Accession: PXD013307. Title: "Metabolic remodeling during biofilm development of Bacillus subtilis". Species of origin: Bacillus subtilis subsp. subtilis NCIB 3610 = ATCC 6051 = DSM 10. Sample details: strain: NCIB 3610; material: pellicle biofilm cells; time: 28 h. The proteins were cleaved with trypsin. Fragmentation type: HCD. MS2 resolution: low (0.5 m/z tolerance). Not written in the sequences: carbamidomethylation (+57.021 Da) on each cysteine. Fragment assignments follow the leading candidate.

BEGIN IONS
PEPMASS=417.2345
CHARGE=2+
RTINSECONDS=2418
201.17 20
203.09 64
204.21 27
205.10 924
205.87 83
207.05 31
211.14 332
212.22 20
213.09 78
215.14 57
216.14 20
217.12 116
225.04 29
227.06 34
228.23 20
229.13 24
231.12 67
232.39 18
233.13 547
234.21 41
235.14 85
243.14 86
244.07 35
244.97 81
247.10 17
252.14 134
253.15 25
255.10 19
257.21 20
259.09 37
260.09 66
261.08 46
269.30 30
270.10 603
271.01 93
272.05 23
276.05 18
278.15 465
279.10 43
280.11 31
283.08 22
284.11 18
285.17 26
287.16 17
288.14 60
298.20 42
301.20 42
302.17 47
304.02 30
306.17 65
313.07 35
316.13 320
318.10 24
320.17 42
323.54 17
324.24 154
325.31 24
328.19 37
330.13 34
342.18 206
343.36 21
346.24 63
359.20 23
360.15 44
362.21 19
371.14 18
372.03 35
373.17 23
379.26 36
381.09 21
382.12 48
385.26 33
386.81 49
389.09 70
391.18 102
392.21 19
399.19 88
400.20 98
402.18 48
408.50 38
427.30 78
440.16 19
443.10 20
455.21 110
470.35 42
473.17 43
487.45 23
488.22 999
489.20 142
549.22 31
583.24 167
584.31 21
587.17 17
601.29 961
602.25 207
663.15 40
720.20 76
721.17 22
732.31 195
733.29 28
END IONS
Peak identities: [(205.10, "a2"), (233.13, "b2"), (260.09, "y2-H2O"), (278.15, "y2"), (318.10, "a3"), (328.19, "b3-H2O"), (391.18, "y3"), (392.21, "y3 isotope"), (488.22, "y4"), (489.20, "y4 isotope"), (601.29, "y5"), (602.25, "y5 isotope"), (732.31, "y6"), (733.29, "y6 isotope")]
Leading candidate: TMLPLMK (confidence 99%)
Formula: C37H68N8O9S2 | Mass error: -0.7 ppm | Explained intensity: 48% | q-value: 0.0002 | Precursor neutral mass: 832.454 Da | Residues whose order the peaks leave open: M6-K7